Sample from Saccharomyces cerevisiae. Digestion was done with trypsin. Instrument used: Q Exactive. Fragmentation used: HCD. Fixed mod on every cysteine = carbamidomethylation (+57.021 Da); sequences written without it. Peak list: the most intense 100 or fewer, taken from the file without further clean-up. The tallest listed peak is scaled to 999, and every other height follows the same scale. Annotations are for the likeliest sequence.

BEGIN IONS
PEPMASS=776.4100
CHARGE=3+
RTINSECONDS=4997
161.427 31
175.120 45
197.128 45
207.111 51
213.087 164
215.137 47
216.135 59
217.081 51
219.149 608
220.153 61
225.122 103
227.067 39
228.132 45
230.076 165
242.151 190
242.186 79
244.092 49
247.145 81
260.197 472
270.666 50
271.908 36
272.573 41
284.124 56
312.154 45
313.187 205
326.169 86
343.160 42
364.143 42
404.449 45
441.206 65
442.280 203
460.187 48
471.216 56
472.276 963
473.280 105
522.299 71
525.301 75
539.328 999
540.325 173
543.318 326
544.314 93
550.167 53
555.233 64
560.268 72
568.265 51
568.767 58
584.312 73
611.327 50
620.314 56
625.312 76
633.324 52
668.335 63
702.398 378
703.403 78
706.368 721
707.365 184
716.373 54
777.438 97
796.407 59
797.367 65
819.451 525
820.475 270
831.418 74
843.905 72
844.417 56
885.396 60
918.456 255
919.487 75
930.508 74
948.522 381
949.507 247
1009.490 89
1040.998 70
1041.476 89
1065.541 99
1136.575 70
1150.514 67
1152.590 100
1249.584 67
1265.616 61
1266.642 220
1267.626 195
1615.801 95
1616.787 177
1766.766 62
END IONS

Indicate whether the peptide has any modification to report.
No modifications to list.

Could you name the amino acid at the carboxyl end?
Lysine, symbol K.

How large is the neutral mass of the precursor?
The expression (m/z − 1.00728) × 3 evaluates to 2326.208 Da.

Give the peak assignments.
197.128 PV internal, 213.087 PD internal, 225.122 b2-17, 228.132 y4-17^2, 230.076 DN internal, 242.151 b2, 242.186 y2-18, 244.092 QD internal, 260.197 y2, 284.124 APD internal, 312.154 PVD internal, 326.169 PDL internal, 343.160 DNL internal, 471.216 b4, 472.276 y4, 473.280 y4 isotope, 522.299 y9-18^2, 525.301 y5-18, 543.318 y5, 584.312 b5, 625.312 b11-17^2, 706.368 y6, 707.365 y6 isotope, 819.451 y7, 919.487 b16-18^2, 930.508 y8-18, 948.522 y8, 1152.590 b10, 1249.584 b11-17, 1266.642 b11, 1615.801 y14

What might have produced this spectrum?
IQDNLKPVDENLEIYAPDLK
How sure: 0.99

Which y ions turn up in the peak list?
y2, y4, y5, y6, y7, y8 and y14.

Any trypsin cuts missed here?
No missed sites.